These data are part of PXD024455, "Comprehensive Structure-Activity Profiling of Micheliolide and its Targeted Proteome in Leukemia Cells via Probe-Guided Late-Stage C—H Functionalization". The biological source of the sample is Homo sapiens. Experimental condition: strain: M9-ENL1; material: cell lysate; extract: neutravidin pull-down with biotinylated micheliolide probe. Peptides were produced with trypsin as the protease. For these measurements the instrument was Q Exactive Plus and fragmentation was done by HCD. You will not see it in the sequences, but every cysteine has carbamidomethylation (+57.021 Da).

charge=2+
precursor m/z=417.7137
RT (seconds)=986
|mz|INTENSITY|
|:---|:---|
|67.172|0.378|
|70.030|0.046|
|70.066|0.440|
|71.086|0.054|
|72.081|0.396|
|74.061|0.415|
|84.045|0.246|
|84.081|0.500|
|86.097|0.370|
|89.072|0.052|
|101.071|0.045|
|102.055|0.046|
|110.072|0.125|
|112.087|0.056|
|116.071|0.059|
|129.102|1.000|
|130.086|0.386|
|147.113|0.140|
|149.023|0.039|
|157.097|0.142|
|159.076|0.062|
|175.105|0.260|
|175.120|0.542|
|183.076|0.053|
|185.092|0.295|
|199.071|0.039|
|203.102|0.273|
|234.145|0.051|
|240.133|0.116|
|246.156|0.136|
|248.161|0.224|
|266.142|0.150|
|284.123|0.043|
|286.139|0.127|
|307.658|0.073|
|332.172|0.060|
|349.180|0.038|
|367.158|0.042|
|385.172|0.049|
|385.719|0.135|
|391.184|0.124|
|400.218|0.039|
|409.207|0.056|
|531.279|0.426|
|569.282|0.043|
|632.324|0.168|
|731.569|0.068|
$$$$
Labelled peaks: y1 +K at 147.11; y2 +T at 248.16; y5 +PGE at 531.28; y5++ at 266.14; y6 +T at 632.32; b2 +TT at 203.10; y1-H2O at 129.10; y1-NH3 at 130.09; y6-H2O++ at 307.66; b2-H2O at 185.09; b3-H2O at 286.14; a1 at 74.06; a2 at 175.11; int PGE at 284.12; int TPGE at 385.17; Imm-P at 70.07; Imm-E-H2O at 84.05; Imm-K-NH3 at 84.08; Imm-E at 102.06
Plausible peptides:
  TTTPGETK, secure
Modified residues: none
Molecular formula: C34H59N9O15
Calculated monoisotopic mass: 833.4131 Da
Precursor mass error: -0.3 ppm
Intensity explained: 61%
Backbone bonds with an ion: 4 of 7
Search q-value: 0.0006
Organism: Homo sapiens
Measured neutral mass: 833.413 Da
Residues whose order the peaks leave open: P4-E6